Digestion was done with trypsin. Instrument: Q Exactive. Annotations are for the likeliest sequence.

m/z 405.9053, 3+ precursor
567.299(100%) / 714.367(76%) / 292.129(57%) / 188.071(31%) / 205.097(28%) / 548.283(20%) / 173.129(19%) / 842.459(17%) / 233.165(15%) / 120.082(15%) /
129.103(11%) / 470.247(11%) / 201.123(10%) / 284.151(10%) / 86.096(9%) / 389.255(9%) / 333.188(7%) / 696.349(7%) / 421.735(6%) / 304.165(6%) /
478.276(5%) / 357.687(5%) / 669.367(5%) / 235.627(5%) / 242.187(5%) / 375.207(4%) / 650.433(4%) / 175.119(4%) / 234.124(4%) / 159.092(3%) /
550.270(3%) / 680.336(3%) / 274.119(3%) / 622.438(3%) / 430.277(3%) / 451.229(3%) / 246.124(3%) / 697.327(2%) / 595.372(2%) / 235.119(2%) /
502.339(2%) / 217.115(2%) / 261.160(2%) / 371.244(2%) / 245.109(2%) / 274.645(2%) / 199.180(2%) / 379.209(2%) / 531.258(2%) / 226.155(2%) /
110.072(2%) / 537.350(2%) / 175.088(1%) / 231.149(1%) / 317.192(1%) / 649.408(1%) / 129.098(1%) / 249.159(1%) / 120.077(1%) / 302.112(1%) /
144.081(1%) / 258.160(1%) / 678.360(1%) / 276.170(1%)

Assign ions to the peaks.
175.119 [y1 +R], 333.188 [y3 +SA], 470.247 [y4 +H], 235.627 [y4^2], 567.299 [y5 +P], 284.151 [y5^2], 714.367 [y6 +F], 357.687 [y6^2], 842.459 [y7 +K], 421.735 [y7^2], 478.276 [y8^2 +L], 261.160 [b2 +FI], 502.339 [b4 +LK], 649.408 [b5 +F], 550.270 [y5-17], 233.165 [a2], 235.119 [internal PH], 242.187 [internal LK], 276.170 [internal KF], 389.255 [internal LKF], 86.096 [immonium L/I], 110.072 [immonium H], 120.082 [immonium F]

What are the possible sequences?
{"FILKFPHSAR": "very strong, 99%"}